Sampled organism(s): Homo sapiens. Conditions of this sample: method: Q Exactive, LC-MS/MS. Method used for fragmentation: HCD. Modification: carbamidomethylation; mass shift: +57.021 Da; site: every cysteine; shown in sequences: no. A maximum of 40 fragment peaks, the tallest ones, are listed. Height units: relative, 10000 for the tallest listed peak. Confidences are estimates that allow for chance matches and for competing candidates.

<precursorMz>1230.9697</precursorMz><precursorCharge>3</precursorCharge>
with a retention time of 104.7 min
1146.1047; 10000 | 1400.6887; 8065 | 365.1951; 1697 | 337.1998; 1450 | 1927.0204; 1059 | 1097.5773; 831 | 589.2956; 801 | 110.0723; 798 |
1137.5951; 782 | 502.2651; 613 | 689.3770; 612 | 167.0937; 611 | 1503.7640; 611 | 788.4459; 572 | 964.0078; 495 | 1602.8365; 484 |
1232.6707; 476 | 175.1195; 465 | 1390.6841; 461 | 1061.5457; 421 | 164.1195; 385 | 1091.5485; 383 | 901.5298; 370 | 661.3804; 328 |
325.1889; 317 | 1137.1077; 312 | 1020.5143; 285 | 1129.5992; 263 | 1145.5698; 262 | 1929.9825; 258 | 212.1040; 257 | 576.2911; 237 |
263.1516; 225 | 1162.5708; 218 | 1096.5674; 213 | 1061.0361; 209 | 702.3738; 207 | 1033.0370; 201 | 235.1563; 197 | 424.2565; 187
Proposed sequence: [Acetyl]-DMVQNTVSELIKVAGHPNIVINNAAGNFISPTER, probability 0.90
Chemical formula: C160H260N46O52S; Calculated mass: 3689.8835 Da; Mass error: +1.0 ppm; Matched intensity: 81%; Order not fixed by the main ion series: D1-K12, G15-H16, P17-I19, G26-F28, P31-E33
What each peak is: 175.12 y1; 502.27 y4; 589.30 y5; 702.37 y6; 1020.51 y9; 1091.55 y10; 1162.57 y11; 1390.68 y13; 1503.76 y14; 1602.84 y15; 1927.02 y18; 964.01 y18 2+; 1061.04 y20 2+; 1096.57 y21 2+; 1146.10 y22 2+; 1400.69 b12; 1145.57 y11-NH3; 1137.11 y22-H2O 2+; 1137.60 y22-NH3 2+; 212.10 int(PN); 325.19 int(PNI); 365.20 int(VAGH); 424.26 int(PNIV); 110.07 Imm-H; 1061.55 y20 2+ iso1